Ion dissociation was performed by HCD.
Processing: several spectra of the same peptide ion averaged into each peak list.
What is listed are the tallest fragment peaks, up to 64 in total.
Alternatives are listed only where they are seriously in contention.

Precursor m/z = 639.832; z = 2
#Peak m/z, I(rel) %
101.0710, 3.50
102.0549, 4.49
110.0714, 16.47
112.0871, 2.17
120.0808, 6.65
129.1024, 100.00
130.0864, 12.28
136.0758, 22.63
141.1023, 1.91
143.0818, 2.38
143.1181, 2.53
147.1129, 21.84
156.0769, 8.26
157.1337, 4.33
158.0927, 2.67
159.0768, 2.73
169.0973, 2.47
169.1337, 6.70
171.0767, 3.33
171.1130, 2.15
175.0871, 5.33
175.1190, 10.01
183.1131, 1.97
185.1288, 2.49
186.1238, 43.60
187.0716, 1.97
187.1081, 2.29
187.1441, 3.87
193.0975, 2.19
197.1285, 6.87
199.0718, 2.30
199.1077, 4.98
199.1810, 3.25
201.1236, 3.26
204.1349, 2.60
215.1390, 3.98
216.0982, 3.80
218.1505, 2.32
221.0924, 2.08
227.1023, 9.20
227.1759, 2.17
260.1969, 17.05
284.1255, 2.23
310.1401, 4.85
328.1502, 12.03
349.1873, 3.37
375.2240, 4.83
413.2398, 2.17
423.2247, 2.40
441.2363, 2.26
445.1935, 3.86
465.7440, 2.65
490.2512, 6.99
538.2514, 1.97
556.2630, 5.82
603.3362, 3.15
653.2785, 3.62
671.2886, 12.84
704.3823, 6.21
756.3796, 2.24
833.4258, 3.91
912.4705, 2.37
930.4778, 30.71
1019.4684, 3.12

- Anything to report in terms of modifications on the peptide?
  The answer is no.

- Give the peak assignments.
  102.0549 is Imm-E, 129.1024 is y1-18, 130.0864 is y1-17, 136.0758 is Imm-Y, 147.1129 is y1, 193.0975 is a2, 221.0924 is b2, 260.1969 is y2, 310.1401 is internal-PET-18, 328.1502 is internal-PET, 349.1873 is b3, 375.2240 is y3, 441.2363 is internal-PETI, 445.1935 is internal-TIDD, 465.7440 is y8^2, 490.2512 is y4, 556.2630 is internal-PETID, 603.3362 is y5, 671.2886 is internal-PETIDD, 704.3823 is y6, 833.4258 is y7, 912.4705 is y8-18, 930.4778 is y8, 1019.4684 is b9

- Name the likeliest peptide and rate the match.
  YGKPETIDDLK
Estimated confidence: confident

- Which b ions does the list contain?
  b2, b3 and b9.